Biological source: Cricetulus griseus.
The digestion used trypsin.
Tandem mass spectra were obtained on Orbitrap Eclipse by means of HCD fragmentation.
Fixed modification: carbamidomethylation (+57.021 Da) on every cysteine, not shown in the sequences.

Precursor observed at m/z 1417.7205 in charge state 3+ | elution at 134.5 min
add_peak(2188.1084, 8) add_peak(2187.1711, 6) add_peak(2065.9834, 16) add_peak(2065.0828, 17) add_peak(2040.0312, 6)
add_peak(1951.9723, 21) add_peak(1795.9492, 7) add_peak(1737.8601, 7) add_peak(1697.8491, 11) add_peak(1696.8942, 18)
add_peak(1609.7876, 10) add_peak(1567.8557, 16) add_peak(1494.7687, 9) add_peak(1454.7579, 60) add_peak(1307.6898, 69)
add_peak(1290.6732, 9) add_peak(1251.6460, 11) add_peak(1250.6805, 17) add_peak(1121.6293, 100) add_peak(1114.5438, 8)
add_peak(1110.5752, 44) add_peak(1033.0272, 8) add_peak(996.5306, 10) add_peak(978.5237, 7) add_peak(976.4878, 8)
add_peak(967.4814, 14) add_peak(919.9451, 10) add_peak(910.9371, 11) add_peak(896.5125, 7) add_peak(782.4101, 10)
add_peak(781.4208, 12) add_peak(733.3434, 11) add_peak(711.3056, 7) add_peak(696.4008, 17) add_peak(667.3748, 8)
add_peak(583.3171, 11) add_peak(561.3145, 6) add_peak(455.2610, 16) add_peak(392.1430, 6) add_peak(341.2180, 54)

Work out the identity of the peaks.
y(3)+ +PPK = 341.22, y(4)+ +N = 455.26, y(5)+ +Q = 583.32, y(6)+ +L = 696.40, y(8)+ +TV = 896.51, y(10)+ +PQ = 1121.63, y(10)++ = 561.31, y(11)+ +E = 1250.68, y(12)+ +G = 1307.69, y(13)+ +F = 1454.76, y(14)+ +I = 1567.86, y(15)+ +E = 1696.89, y(16)+ +V = 1795.95, y(18)+ +DE = 2040.03, b(7)+ = 782.41, b(9)+ +TL = 996.53, b(10)+ +N = 1110.58, b(13)+ +PTW = 1494.77, b(14)+ +D = 1609.79, b(15)+ +Q = 1737.86, b(16)++ +T = 919.95, b(17)+ +I = 1951.97, b(17)++ = 976.49, b(18)+ +I = 2065.08, b(18)++ = 1033.03, b(9)-H2O+ = 978.52, b(12)-H2O+ = 1290.67, b(16)-H2O++ = 910.94, b(17)-H2O++ = 967.48, int(FDE) = 392.14, int(PQTVLQ) = 667.37

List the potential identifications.
  TTEIIHSTLNPTWDQTIIFDEVEIFGEPQTVLQNPPK (0.99)

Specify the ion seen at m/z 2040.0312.
It is y(18)+ at m/z 2040.0312: the last 18 residues (DEVEIFGEPQTVLQNPPK), charge 1+.

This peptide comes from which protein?
Myoferlin (Myof, A0A9J7JD84), residues 1174 to 1210 (not unique: other genes encoding it, 2).

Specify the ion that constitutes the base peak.
mz=1121.6293; ion=y(10)+; description=the last 10 residues (PQTVLQNPPK), charge 1+